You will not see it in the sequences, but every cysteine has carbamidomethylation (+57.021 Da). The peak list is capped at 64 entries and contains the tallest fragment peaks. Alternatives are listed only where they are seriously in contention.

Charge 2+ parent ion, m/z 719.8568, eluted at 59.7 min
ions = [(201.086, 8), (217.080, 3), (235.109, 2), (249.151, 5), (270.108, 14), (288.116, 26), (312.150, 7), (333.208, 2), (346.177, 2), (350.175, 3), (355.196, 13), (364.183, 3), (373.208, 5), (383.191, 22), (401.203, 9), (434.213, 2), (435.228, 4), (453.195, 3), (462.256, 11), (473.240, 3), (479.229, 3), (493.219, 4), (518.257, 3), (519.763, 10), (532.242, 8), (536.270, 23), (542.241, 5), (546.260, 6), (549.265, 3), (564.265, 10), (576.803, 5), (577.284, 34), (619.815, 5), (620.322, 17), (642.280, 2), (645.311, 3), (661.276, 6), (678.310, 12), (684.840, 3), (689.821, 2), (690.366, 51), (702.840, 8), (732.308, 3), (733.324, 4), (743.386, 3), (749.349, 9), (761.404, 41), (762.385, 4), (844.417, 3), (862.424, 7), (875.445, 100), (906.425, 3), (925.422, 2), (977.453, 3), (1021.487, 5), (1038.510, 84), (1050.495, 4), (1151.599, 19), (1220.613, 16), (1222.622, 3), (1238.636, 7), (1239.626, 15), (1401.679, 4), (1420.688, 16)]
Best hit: AESLYNALDESVK (near certain)
Chemical formula: C62H99N15O24 | Calculated mass: 1437.6987 Da | Precursor mass error: +0.2 ppm | Bond coverage: 9 of 12 | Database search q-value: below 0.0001 | Stretches of unproven order: A1-E2, S11-K13
Identified fragments:
333.208 y3
462.256 y4
577.284 y5
690.366 y6
761.404 y7
875.445 y8
1038.510 y9
519.763 y9^2
1151.599 y10
1238.636 y11
619.815 y11^2
201.086 b2
288.116 b3
401.203 b4
564.265 b5
678.310 b6
749.349 b7
862.424 b8
977.453 b9
743.386 y7-H2O
1021.487 y9-NH3
1220.613 y11-H2O
270.108 b3-H2O
383.191 b4-H2O
546.260 b5-H2O
661.276 b6-NH3
732.308 b7-NH3
844.417 b8-H2O
373.208 a4
536.270 a5
217.080 int. ES

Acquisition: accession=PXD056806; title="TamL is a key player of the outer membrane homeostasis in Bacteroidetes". Biological source: Flavobacterium johnsoniae. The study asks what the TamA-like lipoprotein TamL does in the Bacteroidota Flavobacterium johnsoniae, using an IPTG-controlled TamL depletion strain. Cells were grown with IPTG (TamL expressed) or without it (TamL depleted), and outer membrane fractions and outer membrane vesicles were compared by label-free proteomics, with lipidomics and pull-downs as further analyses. Sample details: medium: CYE medium. The digesting enzyme was trypsin. Data acquired on timsTOF Pro.